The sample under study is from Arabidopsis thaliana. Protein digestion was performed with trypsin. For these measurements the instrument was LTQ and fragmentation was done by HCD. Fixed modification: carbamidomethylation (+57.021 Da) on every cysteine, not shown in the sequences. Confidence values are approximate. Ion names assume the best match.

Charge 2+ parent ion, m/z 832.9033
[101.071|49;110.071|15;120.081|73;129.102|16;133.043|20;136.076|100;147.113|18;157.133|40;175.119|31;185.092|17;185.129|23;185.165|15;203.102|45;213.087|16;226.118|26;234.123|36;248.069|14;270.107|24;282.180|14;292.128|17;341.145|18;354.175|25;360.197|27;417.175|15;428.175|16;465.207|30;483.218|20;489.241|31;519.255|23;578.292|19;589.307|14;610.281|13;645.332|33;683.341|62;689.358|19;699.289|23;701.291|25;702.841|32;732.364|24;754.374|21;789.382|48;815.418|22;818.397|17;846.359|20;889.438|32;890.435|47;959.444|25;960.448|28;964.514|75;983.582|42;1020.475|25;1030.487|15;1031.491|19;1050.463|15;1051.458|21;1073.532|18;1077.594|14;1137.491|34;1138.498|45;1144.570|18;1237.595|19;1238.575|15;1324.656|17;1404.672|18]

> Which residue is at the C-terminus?
Lysine, written K.

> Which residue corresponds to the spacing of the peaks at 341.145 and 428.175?
The gap comes to 87.030. The residue that fits is serine (S), residue mass 87.032.

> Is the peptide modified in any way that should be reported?
No, there is none to report.

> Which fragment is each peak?
147.113  y1 +K
683.341  y5
754.374  y6 +A
964.514  y8 +PL
1077.594  y9 +L
1324.656  y11 +SC
213.087  b2 +DP
341.145  b3 +Q
428.175  b4 +S
701.291  b6 +CL
129.102  y1-H2O
185.092  a2
101.071  imm(Q)
120.081  imm(F)
133.043  imm(C(cam))
136.076  imm(Y)

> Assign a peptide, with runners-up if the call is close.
{"DPQSCLPLAPEFYK": "very strong"}
Likely co-fragmented peptide: ALPAGQETDFILVSCTGSGVEANR/3 at m/z 831.41, with y1 175.119, b2 185.129, b3 282.180, y3 360.197, y4 489.241, y6 645.332, y7 732.364, y8 789.382, y9 890.435, b10 1030.487, y10 1050.463, y11 1137.491